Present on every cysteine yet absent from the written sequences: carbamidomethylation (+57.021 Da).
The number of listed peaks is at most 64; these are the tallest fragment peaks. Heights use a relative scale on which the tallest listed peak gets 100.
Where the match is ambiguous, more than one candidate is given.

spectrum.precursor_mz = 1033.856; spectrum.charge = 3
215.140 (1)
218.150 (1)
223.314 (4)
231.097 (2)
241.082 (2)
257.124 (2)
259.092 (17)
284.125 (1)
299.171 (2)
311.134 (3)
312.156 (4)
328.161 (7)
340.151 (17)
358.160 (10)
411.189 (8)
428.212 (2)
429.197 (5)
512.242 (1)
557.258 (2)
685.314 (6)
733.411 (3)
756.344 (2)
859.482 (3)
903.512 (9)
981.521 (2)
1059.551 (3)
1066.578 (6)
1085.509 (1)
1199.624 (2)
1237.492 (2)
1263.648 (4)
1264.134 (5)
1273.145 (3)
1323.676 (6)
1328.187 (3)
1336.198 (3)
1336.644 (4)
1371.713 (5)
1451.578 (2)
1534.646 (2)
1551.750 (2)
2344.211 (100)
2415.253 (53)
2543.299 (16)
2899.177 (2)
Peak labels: 859.482 -> y14 2+, 981.521 -> y16 2+ +ED, 1059.551 -> y18 2+ +GV, 2344.211 -> y20 +PE, 2415.253 -> y21 +A, 2543.299 -> y22 +Q, 1336.198 -> y23 2+ +Q, 1371.713 -> y24 2+ +A, 259.092 -> b2 +EE, 358.160 -> b3 +V, 429.197 -> b4 +A, 557.258 -> b5 +Q, 685.314 -> b6 +Q, 756.344 -> b7 +A, 1199.624 -> y21-NH3 2+, 1263.648 -> y22-NH3 2+, 241.082 -> b2-H2O, 340.151 -> b3-H2O, 411.189 -> b4-H2O, 231.097 -> a2, 257.124 -> internal QQ, 284.125 -> internal PEG, 299.171 -> internal VAQ, 328.161 -> internal AQQ, 428.212 -> internal EVAQ
Proposed peptide: EEVAQQAPEGVEDVLQTNIFNVMLNRR [probable]
Molecular formula: C132H215N39O45S; Calculated mass: 3098.5455 Da; Protein's organism: Nitrososphaera viennensis; Precursor neutral mass: 3098.546 Da; Order not fixed by the main ion series: P8-E9, G10-V11, E12-D13, V14-R27

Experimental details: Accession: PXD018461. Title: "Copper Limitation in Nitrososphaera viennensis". The origin of the sample is Nitrososphaera viennensis EN76. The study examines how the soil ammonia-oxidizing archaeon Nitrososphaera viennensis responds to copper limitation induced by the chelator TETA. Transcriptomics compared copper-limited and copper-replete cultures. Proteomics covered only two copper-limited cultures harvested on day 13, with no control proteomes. The sample: strain: EN76; material: cells; treatment: copper limitation (TETA chelator); time: 13 days; extract: TRIzol protein extract. The digest was prepared with trypsin. The spectra were recorded on Q Exactive Plus. Peaks come from MaxQuant's processed lists, in which most multiply charged fragments are given as 1+.